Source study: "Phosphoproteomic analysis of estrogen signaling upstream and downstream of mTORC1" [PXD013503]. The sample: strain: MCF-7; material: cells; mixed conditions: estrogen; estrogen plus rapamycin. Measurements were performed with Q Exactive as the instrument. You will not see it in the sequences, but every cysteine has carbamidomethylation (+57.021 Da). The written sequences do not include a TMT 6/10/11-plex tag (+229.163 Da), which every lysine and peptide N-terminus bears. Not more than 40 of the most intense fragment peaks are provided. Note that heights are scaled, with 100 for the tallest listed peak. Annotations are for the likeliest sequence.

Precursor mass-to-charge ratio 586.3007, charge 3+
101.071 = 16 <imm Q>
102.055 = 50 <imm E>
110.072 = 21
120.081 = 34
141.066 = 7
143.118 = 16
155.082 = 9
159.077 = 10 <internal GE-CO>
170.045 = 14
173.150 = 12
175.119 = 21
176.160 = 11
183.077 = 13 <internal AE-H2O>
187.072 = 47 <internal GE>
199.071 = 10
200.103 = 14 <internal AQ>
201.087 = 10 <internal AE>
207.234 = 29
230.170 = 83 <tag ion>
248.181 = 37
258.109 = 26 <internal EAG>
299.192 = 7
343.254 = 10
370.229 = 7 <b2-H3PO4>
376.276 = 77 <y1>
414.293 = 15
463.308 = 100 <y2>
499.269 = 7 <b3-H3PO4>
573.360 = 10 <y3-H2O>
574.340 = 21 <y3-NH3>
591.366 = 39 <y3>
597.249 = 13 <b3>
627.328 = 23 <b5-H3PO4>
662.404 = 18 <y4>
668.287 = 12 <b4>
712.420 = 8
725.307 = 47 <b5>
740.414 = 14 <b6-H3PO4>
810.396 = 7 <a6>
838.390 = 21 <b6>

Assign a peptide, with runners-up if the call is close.
S[Phospho]AEAGIAGEAQSK [99%]

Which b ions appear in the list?
b3, b4, b5 and b6.